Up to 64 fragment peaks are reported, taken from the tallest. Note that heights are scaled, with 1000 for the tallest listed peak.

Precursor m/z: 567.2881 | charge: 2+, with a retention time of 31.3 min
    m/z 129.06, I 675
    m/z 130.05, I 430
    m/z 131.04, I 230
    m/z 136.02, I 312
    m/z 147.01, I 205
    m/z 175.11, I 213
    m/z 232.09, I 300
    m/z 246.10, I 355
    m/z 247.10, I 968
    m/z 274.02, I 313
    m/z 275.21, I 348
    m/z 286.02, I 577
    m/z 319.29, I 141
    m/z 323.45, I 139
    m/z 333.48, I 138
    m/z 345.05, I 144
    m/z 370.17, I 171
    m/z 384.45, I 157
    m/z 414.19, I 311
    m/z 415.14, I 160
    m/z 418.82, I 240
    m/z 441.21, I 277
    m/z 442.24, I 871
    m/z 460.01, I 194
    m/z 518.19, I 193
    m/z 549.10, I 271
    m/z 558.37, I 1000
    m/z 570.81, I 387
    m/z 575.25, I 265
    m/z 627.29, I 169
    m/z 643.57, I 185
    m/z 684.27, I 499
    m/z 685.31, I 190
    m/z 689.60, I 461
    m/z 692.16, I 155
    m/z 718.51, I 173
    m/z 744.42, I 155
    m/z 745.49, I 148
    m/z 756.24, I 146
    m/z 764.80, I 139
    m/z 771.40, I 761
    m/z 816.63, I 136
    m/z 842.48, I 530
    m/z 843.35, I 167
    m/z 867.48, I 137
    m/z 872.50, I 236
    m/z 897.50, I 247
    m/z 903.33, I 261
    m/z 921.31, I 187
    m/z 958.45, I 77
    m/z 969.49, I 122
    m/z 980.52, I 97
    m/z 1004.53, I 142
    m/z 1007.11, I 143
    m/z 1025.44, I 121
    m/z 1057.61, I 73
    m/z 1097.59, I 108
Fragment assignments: y1 175.11, y2 232.09, y4 442.24, y5++ 286.02, y6 627.29, y7 684.27, y8 771.40, y9 842.48, b7 692.16, b2-H2O 274.02, parent-H2O++ 558.37, Y immonium 136.02, y7 iso1 685.31, y9 iso1 843.35
Candidate: QYASGGQPIGR (confident)
Modifications: none; Formula: C48H76N16O16; Bond coverage: 8 of 10; Protein match: Talin-1 isoform X1 (tln1, A0A8M2B1K5); Protein positions: 806-816; Measured neutral mass: 1132.562 Da; Order not shown by the fragments: Q1-Y2, P8-I9

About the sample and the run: Sample from Danio rerio. Protease: trypsin. MS instrument: LTQ Orbitrap | fragmentation: HCD. Fragment m/z values are accurate only to about 0.5.